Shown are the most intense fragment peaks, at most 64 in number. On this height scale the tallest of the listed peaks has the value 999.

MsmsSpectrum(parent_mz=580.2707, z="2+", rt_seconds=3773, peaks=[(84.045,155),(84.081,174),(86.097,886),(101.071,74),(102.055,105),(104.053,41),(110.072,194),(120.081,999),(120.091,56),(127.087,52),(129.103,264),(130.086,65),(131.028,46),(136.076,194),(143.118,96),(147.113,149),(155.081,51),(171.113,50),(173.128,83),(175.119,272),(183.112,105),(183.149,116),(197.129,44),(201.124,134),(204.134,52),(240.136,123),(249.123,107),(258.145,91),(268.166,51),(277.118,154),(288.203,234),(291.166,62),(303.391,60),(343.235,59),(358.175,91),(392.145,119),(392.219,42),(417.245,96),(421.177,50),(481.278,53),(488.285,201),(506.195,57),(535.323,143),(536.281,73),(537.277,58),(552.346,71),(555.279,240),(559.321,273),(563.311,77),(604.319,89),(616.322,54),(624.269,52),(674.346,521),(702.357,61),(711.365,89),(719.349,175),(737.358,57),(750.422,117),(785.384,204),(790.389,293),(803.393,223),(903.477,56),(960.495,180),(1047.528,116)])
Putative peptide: C[+47.9847]SPIGVYTSGK
Assignment confidence: more likely than not
Observed mass: 1158.527 Da
Identified fragments:
84.081	imm. K-NH3
86.097	imm. L/I
129.103	y1-H2O
130.086	y1-NH3
136.076	imm. Y
147.113	y1
204.134	y2
268.166	int(PIG)
291.166	y3
392.219	y4
506.195	b5
537.277	y5-H2O
555.279	y5
711.365	y7
903.477	y9-H2O

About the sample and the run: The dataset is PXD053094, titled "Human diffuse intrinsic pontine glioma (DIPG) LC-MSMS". The sample was sourced from Homo sapiens. The sample: material: anti-Flag immunoprecipitate from whole-cell lysate; extract: Flag affinity pull-down, SDS-PAGE gel bands. The digesting enzyme was trypsin. Spectra were acquired by HCD fragmentation; the instrument was Q Exactive HF.